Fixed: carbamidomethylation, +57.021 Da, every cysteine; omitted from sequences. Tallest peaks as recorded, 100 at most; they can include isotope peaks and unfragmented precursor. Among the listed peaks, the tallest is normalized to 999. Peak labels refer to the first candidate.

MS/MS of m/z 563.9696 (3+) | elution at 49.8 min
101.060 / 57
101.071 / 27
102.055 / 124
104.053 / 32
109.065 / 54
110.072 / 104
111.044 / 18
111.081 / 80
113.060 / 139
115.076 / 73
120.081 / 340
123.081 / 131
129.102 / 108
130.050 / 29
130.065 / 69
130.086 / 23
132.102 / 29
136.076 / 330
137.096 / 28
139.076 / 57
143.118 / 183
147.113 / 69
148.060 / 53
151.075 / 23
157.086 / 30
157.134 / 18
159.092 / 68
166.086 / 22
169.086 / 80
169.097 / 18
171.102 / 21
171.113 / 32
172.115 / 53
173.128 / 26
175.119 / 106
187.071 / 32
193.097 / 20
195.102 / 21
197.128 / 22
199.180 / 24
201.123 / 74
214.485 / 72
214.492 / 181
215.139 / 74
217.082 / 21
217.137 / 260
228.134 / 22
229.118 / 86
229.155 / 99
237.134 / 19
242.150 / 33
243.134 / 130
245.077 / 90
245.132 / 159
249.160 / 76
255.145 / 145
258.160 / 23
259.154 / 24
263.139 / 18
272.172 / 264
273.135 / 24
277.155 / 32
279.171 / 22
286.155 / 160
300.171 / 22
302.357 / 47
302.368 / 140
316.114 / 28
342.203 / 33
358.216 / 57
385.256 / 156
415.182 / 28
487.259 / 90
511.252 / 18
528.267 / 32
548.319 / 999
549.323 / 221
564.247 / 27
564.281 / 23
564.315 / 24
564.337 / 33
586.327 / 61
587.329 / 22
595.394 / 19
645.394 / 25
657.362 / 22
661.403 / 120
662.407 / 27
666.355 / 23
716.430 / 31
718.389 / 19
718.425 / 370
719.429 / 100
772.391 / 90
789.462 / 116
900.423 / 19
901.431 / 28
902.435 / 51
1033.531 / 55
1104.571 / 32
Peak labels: 175.12 is y1; 272.17 is y2; 385.26 is y3; 548.32 is y4; 661.40 is y5; 718.43 is y6; 789.46 is y7; 1033.53 is y9; 1104.57 is y10; 245.13 is b2; 358.22 is b3; 487.26 is b4; 586.33 is b5; 657.36 is b6; 772.39 is b7; 901.43 is b8; 255.15 is y2-NH3; 217.14 is a2; 143.12 is internal-VA-CO; 171.11 is internal-VA; 187.07 is internal-AD; 201.12 is internal-EV-CO; 215.14 is internal-IE-CO; 217.08 is internal-DE-CO; 229.12 is internal-EV; 242.15 is internal-AGI; 243.13 is internal-IE; 245.08 is internal-DE; 249.16 is internal-IY-CO; 277.16 is internal-IY; 316.11 is internal-ADE; 342.20 is internal-IEV; 415.18 is internal-EVAD; 102.06 is imm. E; 104.05 is imm. M; 136.08 is imm. Y; 549.32 is y4 iso1; 587.33 is b5 iso1; 662.41 is y5 iso1; 719.43 is y6 iso1
Best hit: MIIEVADEAGIYIPR (confidence 99%)
Modified residues: none
Molecular formula: C76H124N18O23S
Monoisotopic mass: 1688.8807 Da
Mass error: +3.7 ppm
Explained intensity: 61%
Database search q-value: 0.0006
Neutral mass: 1688.887 Da

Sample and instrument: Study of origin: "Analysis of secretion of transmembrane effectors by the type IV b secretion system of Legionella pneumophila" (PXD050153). Source species: Legionella pneumophila. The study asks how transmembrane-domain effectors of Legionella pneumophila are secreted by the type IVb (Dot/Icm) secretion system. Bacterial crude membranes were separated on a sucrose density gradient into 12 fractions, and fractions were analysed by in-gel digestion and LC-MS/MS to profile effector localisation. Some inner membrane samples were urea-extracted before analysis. The digesting enzyme was trypsin. Instrument: Q Exactive, HCD.